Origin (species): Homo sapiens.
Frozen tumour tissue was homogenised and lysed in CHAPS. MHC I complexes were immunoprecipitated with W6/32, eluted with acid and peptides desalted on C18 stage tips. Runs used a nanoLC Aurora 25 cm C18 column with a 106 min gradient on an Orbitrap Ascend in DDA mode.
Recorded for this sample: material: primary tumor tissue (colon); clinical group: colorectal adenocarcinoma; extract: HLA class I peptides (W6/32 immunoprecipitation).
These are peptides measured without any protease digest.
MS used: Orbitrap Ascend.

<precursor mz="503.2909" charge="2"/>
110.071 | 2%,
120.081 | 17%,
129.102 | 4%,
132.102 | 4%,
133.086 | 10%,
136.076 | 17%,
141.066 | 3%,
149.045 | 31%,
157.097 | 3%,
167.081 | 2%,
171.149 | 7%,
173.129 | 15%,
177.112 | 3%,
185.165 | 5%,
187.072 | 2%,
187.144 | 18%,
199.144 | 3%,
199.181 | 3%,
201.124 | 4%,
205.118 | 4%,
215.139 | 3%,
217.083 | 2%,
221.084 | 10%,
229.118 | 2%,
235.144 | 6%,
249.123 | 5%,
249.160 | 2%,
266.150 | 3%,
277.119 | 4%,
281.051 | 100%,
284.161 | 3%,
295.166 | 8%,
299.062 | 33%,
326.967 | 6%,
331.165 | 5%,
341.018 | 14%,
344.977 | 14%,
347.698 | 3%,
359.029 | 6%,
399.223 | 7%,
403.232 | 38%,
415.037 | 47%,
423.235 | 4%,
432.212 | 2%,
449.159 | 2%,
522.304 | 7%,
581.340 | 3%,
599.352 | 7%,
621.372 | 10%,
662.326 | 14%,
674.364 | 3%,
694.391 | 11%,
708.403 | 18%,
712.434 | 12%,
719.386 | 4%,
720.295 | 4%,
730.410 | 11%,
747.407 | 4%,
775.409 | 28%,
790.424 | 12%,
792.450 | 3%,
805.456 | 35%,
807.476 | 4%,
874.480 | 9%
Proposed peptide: SLPSVVFTR (0.99)
Bond coverage: 6 of 8
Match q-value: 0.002
Precursor neutral mass: 1004.567 Da
Peak assignments:
y3: 423.235
y4: 522.304
y5: 621.372
y6: 708.403
y7: 805.456
y7^2+: 403.232
b2: 201.124
b7: 730.410
a2: 173.129
int(PSV-H2O): 266.150
int(PSV): 284.161
F immonium: 120.081